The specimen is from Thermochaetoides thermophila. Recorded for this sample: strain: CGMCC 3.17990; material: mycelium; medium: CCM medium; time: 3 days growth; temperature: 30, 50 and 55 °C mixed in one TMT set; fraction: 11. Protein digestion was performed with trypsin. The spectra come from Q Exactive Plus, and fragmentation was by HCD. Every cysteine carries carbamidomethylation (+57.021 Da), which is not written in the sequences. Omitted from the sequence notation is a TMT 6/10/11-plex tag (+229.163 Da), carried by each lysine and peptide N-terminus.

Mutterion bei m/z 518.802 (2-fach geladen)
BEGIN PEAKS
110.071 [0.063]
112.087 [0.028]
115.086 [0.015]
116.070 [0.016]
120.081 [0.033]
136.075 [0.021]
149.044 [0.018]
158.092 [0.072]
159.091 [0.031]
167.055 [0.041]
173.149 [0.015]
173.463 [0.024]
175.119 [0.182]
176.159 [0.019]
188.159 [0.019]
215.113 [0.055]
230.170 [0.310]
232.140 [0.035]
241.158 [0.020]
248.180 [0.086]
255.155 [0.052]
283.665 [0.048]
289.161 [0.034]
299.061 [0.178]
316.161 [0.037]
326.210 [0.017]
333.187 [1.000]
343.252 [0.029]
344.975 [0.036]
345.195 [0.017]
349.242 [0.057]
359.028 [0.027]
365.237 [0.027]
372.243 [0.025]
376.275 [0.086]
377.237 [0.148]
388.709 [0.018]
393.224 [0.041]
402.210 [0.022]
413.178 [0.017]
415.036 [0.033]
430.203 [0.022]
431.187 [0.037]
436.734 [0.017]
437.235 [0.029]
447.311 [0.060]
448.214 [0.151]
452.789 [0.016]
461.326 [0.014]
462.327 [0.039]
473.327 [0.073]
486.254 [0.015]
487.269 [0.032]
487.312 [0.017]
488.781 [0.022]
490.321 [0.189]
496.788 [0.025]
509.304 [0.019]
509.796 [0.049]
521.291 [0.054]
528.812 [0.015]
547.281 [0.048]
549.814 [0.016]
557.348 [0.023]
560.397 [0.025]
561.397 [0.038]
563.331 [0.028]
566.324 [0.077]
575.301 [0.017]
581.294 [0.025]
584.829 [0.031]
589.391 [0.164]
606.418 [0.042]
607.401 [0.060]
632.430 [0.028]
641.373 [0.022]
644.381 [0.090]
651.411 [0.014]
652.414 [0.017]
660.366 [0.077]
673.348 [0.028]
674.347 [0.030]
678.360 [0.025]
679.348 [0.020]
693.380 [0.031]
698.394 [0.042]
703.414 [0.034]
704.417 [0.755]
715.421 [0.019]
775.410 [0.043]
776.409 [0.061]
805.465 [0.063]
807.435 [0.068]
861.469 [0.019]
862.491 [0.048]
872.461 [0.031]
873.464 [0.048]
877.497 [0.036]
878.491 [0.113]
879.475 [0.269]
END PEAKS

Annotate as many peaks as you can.
112.087  imm(R-NH3)
120.081  imm(F)
158.092  y1-NH3
175.119  y1
215.113  y2-NH3
230.170  whole tag
232.140  y2
316.161  y3-NH3
333.187  y3
349.242  a1
377.237  b1
430.203  y4-H2O
431.187  y4-NH3
448.214  y4
462.327  a2
490.321  b2
509.796  parent-H2O++
547.281  y5
561.397  a3
589.391  b3
660.366  y6
704.417  b4
805.465  b5
862.491  b6

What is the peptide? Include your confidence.
FIVDTGR, probability 0.99
Apparently also in the isolation window: AAHGIPPDFLQR [z=3] - b2 372.243, b3 509.304, y4 563.331, b4 566.324, y5 678.360, y6 775.410, y7 872.461